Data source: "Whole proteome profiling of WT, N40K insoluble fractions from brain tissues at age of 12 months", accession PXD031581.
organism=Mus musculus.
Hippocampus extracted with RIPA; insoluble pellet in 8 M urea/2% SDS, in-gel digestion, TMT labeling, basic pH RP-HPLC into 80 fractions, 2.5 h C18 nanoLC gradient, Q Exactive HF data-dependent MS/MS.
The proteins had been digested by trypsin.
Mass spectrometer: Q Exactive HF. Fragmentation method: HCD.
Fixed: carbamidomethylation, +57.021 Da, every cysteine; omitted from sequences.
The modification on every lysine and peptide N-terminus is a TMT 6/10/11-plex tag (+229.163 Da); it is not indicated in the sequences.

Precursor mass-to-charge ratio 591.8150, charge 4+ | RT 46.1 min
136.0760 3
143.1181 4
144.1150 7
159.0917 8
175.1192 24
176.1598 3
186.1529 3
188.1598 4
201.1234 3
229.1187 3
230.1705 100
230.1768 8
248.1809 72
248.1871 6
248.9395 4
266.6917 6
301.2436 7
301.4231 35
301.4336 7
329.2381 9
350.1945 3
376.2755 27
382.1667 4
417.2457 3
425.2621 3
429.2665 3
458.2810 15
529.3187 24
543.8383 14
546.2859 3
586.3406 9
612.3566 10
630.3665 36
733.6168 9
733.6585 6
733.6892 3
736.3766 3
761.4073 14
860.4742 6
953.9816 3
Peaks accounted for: 376.28 y1 +K, 266.69 y2(2+) +R, 417.25 y4(2+) +WD, 546.29 y6(2+) +EE, 953.98 y13(2+), 329.24 b1 +V, 458.28 b2 +E, 529.32 b3 +A, 630.37 b4 +T, 761.41 b5 +M, 860.47 b6 +V, 612.36 b4-H2O, 301.24 a1, 159.09 W immonium, 230.17 whole tag
Candidates:
1. VEATMVEQREEWDRK (almost certain)
Mods: only the fixed ones | Precursor error: -0.0 ppm | Bond coverage: 10 of 14 | Species: Mus musculus | Order not fixed by the main ion series: E7-R9, W12-D13